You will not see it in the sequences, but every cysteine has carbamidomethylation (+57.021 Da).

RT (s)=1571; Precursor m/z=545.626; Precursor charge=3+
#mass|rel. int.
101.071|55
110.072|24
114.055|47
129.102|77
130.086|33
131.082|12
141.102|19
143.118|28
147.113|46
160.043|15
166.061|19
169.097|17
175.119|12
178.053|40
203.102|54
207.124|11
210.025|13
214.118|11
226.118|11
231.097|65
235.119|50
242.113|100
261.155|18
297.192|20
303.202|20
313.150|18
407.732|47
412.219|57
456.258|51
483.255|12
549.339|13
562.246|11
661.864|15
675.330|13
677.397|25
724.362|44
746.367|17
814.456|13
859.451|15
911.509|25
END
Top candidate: (+42.01)-AQAPAKDPHQFVGVK - high, 99%
Monoisotopic mass: 1633.8576 Da
Explained intensity: 70%
Bonds covered: 9 of 14
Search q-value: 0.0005
Stretches of unproven order: P4-D7, F11-V12, G13-V14
Marked peaks:
147.11,y_1
303.20,y_3
549.34,y_5
677.40,y_6
814.46,y_7
407.73,y_7^2
911.51,y_8
456.26,y_8^2
661.86,y_12^2
114.06,b_1
242.11,b_2
313.15,b_3
724.36,b_7
129.10,y_1-18
130.09,y_1-17
214.12,a_2
141.10,internal AP-28
169.10,internal AP
207.12,internal PH-28
235.12,internal PH
297.19,internal PAK
412.22,internal PAKD
101.07,Q immonium
110.07,H immonium

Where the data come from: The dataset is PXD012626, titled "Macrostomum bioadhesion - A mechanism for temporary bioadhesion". Origin (species): Macrostomum lignano. Experimental condition: strain: DV1; material: adhesive footprints. Digestion of the proteins employed trypsin. Setup: Q Exactive, HCD.